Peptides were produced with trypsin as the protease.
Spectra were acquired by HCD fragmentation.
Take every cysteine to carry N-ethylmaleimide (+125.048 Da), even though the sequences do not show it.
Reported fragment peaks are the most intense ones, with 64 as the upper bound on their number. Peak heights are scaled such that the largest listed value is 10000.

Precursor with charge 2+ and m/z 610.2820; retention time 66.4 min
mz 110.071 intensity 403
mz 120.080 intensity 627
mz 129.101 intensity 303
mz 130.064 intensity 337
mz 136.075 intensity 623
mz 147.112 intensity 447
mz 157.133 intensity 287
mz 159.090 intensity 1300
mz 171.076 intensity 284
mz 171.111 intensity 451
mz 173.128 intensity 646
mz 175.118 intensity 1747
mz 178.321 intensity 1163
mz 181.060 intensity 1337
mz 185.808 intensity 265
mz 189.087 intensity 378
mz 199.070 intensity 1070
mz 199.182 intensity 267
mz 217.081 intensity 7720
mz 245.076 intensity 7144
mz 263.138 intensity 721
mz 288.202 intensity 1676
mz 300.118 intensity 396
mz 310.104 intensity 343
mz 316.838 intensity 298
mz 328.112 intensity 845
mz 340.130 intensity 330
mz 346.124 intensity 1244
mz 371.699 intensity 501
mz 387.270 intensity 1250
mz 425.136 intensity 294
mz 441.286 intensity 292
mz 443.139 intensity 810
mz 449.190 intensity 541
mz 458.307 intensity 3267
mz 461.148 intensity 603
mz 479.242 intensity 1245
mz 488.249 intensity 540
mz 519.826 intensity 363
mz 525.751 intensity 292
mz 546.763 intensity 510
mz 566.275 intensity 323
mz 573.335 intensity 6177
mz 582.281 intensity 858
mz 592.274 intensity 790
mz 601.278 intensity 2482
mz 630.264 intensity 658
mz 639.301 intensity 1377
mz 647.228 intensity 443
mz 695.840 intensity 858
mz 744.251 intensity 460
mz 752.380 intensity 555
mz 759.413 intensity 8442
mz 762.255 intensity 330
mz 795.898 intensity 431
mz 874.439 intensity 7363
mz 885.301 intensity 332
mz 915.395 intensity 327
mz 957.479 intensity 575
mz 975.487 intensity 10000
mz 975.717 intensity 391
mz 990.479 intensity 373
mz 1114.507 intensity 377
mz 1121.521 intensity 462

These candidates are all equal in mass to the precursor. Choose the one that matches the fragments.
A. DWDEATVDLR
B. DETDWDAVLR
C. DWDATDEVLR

B, that is, DETDWDAVLR.

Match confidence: 99%
Peak labels: 159.090 (immonium W) | 171.111 (internal-AV) | 175.118 (y1) | 217.081 (a2) | 245.076 (b2) | 288.202 (y2) | 328.112 (b3-H2O) | 346.124 (b3) | 371.699 (y6-NH3^2+) | 387.270 (y3) | 443.139 (b4-H2O) | 458.307 (y4) | 461.148 (b4) | 479.242 (y8-H2O^2+) | 488.249 (y8^2+) | 573.335 (y5) | 601.278 (prec-H2O^2+) | 647.228 (b5) | 744.251 (b6-H2O) | 759.413 (y6) | 762.255 (b6) | 874.439 (y7) | 957.479 (y8-H2O) | 975.487 (y8)